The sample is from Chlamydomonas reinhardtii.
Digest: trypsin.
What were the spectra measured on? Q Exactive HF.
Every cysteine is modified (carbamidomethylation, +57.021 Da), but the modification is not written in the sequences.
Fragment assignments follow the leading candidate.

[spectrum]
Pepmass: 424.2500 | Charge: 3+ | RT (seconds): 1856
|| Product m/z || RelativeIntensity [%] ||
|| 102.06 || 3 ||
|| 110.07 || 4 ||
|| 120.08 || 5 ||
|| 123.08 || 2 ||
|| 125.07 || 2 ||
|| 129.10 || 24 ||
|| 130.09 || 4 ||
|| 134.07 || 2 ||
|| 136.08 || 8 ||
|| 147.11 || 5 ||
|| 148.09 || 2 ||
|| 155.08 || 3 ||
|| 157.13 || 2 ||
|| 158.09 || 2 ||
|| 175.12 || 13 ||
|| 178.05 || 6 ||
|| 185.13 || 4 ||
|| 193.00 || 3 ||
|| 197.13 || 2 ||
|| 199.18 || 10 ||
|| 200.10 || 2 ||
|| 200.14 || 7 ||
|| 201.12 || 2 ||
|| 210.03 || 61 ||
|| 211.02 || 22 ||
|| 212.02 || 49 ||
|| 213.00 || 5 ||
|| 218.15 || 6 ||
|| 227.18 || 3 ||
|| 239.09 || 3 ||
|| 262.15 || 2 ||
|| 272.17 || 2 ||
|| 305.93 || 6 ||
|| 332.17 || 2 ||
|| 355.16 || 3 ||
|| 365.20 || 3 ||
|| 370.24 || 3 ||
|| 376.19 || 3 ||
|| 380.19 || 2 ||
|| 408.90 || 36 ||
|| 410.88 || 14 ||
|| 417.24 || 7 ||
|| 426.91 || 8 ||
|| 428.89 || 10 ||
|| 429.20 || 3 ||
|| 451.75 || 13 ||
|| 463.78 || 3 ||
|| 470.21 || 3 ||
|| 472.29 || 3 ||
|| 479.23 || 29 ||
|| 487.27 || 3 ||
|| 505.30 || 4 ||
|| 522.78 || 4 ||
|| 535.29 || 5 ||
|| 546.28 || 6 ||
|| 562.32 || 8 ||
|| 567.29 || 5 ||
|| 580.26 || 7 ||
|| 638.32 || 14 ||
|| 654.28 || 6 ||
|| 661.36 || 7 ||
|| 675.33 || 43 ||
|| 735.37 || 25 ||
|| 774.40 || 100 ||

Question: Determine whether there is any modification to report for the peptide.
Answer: No modification to report.

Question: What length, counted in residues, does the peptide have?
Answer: 12 amino acid residues.

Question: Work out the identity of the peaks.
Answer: E immonium (102.06); y1-H2O (129.10); y1-NH3 (130.09); y1 (147.11); a2 (199.18); y2-H2O (200.14); y2-NH3 (201.12); y2 (218.15); b2 (227.18); int AAKV (370.24); y4 (417.24); int VEEA (429.20); y8^2+ (451.75); y9^2+ (487.27); y10^2+ (522.78); y5 (546.28); y6 (675.33); y7 (774.40)

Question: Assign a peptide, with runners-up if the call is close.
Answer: LLAAKVEEAQAK - 99%

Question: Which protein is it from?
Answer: Plasma membrane ATPase (CHLRE_03g164600v5, A8IFK0), residues 957 to 968; number of other genes with the same peptide: 1.

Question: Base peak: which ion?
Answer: For m/z 774.40, the assignment is y7: the last 7 residues (VEEAQAK), charge 1+.